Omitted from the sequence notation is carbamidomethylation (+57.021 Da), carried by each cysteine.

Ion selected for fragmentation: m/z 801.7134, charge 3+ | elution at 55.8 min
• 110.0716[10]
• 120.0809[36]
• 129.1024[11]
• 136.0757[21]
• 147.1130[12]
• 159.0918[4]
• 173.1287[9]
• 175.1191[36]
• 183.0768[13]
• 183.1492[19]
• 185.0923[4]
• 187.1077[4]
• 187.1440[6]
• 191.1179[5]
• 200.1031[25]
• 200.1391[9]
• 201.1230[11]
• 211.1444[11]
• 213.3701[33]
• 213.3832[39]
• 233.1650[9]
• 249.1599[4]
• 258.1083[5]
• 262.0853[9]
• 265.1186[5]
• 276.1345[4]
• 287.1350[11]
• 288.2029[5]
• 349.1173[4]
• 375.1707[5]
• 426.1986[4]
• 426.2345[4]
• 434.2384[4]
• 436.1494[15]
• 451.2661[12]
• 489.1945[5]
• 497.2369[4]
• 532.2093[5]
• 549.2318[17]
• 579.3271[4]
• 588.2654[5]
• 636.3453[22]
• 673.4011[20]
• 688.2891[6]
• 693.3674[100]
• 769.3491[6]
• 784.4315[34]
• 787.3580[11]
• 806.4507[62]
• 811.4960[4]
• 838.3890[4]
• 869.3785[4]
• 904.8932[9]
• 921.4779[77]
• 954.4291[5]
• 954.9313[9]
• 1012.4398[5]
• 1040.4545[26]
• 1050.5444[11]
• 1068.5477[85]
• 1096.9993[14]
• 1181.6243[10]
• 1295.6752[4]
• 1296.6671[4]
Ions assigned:
ion	m/z
y1+	175.1191
y2+	288.2029
y3+	451.2661
y4+	579.3271
y5+	636.3453
y6+	693.3674
y7+	806.4507
y8+	921.4779
y9+	1068.5477
y10+	1181.6243
y11+	1295.6752
b2+	200.1031
b3+	287.1350
b7+	688.2891
b8+	787.3580
y3-NH3+	434.2384
y9-H2O+	1050.5444
b2-NH3+	183.0768
b8-H2O+	769.3491
internal VS	187.1077
internal M[+15.9949]N	262.0853
internal SM[+15.9949]N	349.1173
internal M[+15.9949]NL	375.1707
internal SSM[+15.9949]N	436.1494
F immonium	120.0809
Y immonium	136.0757
Proposed peptide: AQSSQDAVSSM[+15.9949]NLFDLGGQYLR - secure, 99%
Modifications: oxidation on M11
Elemental formula: C101H159N29O37S
Theoretical neutral mass: 2402.1172 Da
Error: +0.5 ppm
Bonds covered: 15 of 21
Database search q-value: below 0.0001
Protein match: Poly(U)-binding-splicing factor PUF60 (PUF60, Q9UHX1)
Residues: 277-298
Organism: Homo sapiens
Precursor neutral mass: 2402.118 Da
Order taken from the database: A1-Q2, S4-A7, S9-M11

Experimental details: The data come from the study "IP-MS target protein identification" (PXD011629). Experimental condition: material: SDS-PAGE gel band of immunoprecipitate; treatment: immunoprecipitation with monoclonal antibody; extract: antibody pull-down, in-gel digest. Protease used: trypsin. Acquired with HCD fragmentation.